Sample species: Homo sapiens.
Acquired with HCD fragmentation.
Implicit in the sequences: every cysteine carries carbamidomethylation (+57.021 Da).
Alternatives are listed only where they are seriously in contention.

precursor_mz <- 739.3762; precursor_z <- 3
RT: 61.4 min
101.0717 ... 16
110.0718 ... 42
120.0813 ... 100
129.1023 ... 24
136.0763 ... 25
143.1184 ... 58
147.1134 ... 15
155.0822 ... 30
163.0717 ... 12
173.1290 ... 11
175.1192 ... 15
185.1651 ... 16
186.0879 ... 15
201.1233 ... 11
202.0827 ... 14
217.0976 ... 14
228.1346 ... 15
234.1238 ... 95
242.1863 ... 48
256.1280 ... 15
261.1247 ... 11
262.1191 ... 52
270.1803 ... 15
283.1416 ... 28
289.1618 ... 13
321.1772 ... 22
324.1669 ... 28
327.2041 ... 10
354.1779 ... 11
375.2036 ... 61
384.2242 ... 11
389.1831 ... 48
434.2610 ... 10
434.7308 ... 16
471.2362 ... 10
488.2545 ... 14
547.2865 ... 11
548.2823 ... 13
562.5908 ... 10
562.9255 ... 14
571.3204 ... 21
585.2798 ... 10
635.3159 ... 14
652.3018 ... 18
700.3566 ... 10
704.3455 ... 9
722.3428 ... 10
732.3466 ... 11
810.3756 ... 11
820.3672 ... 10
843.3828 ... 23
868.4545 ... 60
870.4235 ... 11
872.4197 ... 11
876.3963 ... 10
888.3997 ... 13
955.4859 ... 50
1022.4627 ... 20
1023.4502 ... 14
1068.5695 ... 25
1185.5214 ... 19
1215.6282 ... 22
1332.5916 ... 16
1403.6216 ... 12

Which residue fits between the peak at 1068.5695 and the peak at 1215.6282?
gap=147.0587; residue=phenylalanine (F); residue mass=147.0684

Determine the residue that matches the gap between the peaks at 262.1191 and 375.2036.
Measured gap 113.0845 versus residue mass 113.0841: a match to leucine or isoleucine (L/I).

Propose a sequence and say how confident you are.
NFLVNNGGGQFLSPAEHISSK
P(correct): 99%

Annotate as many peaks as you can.
120.0813 [Imm-F]; 234.1238 [a(2)]; 375.2036 [b(3)]; 868.4545 [y(8)]; 262.1191 [b(2)]; 955.4859 [y(9)]; 110.0718 [Imm-H]; 1068.5695 [y(10)]; 129.1023 [y(1)-H2O]; 321.1772 [y(3)]; 1215.6282 [y(11)]; 571.3204 [y(5)]; 434.7308 [y(8) 2+]; 101.0717 [Imm-Q]; 186.0879 [internal GQ]; 256.1280 [internal SPA]; 147.1134 [y(1)]; 635.3159 [internal PAEHIS]; 548.2823 [internal PAEHI]; 173.1290 [internal LS-CO]; 201.1233 [internal LS]; 700.3566 [y(6)]; 434.2610 [y(4)]; 327.2041 [internal LVN]

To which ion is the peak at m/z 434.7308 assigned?
The m/z 434.7308 peak is y(8) 2+, meaning the last 8 residues (PAEHISSK), charge 2+.